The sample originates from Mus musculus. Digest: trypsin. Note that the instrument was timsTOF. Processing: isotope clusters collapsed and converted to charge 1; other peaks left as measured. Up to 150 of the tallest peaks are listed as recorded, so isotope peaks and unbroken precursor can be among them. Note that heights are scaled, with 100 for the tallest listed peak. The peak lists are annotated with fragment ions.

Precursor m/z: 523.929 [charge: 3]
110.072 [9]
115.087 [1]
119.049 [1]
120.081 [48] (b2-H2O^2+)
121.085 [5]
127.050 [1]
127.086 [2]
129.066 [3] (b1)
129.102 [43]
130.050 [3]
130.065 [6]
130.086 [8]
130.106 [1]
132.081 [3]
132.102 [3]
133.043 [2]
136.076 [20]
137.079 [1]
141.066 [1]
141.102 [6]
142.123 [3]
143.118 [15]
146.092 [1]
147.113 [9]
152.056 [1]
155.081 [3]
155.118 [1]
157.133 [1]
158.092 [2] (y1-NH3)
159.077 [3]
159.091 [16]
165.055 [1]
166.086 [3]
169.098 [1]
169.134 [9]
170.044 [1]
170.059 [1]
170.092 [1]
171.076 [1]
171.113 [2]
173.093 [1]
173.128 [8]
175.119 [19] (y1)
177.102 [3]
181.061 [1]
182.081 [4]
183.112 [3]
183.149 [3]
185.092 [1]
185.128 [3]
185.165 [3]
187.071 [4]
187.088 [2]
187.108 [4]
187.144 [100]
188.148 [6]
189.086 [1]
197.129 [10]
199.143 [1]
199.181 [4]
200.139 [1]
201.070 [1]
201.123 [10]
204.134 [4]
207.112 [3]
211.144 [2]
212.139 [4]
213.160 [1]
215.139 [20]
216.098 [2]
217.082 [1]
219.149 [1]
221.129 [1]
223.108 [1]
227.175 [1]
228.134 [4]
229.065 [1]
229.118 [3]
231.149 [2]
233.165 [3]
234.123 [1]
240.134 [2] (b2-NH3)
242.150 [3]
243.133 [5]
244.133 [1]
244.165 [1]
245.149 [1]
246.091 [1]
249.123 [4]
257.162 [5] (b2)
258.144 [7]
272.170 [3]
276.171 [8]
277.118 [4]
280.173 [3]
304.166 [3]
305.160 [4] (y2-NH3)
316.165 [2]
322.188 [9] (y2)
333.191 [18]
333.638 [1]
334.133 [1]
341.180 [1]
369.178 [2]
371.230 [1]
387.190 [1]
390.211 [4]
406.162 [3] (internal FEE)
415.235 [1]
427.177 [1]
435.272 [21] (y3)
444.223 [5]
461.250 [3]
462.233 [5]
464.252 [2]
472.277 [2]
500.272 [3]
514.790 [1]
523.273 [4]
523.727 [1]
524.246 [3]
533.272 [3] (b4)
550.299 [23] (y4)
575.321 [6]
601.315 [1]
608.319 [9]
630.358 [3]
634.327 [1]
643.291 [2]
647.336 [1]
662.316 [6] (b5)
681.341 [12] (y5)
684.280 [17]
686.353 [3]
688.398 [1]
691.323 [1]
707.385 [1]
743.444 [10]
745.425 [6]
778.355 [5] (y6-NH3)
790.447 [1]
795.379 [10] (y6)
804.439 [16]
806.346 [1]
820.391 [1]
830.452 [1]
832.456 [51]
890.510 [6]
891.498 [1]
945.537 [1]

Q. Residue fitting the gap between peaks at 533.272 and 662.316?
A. The peaks are 129.044 apart, matching glutamate (E) with residue mass 129.043.

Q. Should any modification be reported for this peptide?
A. Yes, specifically carbamidomethylation on the N-terminus.

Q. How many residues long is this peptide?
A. It contains 12 residues.

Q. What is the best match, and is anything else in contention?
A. [Carbamidomethyl]-AKFEELNMDLFR - strong, 85% or other - very weak, 15%